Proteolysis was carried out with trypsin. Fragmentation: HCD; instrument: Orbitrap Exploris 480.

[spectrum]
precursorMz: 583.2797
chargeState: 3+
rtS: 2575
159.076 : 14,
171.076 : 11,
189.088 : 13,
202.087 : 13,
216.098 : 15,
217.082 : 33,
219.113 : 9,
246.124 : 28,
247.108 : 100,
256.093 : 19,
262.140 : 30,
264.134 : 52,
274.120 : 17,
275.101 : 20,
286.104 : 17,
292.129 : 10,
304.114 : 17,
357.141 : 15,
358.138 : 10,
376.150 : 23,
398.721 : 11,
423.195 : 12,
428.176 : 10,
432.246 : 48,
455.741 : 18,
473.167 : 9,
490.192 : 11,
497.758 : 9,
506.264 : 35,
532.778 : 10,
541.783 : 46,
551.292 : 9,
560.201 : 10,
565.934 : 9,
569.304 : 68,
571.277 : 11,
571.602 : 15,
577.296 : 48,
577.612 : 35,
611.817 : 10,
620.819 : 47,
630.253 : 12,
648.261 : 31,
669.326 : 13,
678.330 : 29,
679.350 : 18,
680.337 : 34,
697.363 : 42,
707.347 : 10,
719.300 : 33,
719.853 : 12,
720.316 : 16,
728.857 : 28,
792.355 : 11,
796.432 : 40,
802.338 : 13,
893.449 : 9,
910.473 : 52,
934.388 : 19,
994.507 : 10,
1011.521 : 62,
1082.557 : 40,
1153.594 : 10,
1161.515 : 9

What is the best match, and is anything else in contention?
QYTDSAATNVQHGLDK
Probability correct: 99%

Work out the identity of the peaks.
int SA	159.076
int TD-28	189.088
int TN	216.098
int TD	217.082
y2	262.140
a2	264.134
b2-18	274.120
b2-17	275.101
int TDS-18	286.104
b2	292.129
int TDS	304.114
b3-17	376.150
y7^2	398.721
int HGLD	423.195
y4	432.246
y8^2	455.741
b4-18	490.192
y9^2	506.264
y10-18^2	532.778
y10^2	541.783
y5-18	551.292
y5	569.304
y11^2	577.296
y12-18^2	611.817
y12^2	620.819
b6-18	648.261
y13-18^2	669.326
y13^2	678.330
y6-18	679.350
y6-17	680.337
y6	697.363
b7-18	719.300
y14-18^2	719.853
y14^2	728.857
b15-18^2	792.355
y7	796.432
y8-17	893.449
y8	910.473
b9-18	934.388
y9	1011.521
y10	1082.557
y11	1153.594
b11-18	1161.515

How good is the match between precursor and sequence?
The calculated value is m/z 583.2797, and the resulting error is 0.0 ppm.